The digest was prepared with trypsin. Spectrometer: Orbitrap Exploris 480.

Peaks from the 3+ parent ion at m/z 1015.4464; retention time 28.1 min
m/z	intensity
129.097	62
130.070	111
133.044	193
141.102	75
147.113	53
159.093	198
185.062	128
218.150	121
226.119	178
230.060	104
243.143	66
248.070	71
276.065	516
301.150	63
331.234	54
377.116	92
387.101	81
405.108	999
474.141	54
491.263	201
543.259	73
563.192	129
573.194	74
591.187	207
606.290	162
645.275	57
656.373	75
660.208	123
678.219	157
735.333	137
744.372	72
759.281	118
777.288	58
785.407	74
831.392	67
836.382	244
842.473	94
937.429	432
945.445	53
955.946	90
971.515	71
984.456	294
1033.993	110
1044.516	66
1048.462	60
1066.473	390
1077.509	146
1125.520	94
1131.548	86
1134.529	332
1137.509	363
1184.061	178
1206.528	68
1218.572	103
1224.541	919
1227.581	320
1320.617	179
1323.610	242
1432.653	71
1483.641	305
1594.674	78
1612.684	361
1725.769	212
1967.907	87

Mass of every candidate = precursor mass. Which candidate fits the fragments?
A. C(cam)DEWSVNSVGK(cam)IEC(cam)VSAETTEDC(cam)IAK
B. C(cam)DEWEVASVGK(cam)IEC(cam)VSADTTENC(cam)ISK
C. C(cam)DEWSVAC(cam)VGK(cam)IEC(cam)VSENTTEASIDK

Pick A, C(cam)DEWSVNSVGK(cam)IEC(cam)VSAETTEDC(cam)IAK. In terms of matched b and y ions, the counts are 30 for A, 6 for B and 10 for C.

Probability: 0.90
Fragment ions:
mz,ion
133.044,a1+
147.113,y1+
159.093,imm. W
218.150,y2+
243.143,GK(cam) internal
248.070,a2+
276.065,b2+
301.150,SVN internal
331.234,y3+
377.116,a3+
387.101,b3-H2O+
405.108,b3+
491.263,y4+
563.192,a4+
591.187,b4+
606.290,y5+
660.208,b5-H2O+
678.219,b5+
735.333,y6+
759.281,b6-H2O+
777.288,b6+
836.382,y7+
937.429,y8+
955.946,y16++
984.456,y17++
1033.993,y18++
1048.462,y9-H2O+
1066.473,y9+
1077.509,y19++
1125.520,y20-H2O++
1134.529,y20++
1137.509,y10+
1184.061,y21++
1206.528,y11-H2O+
1218.572,y22-H2O++
1224.541,y11+
1227.581,y22++
1320.617,y23++
1323.610,y12+
1432.653,b12+
1483.641,y13+
1594.674,y14-H2O+
1612.684,y14+
1725.769,y15+
1967.907,y17+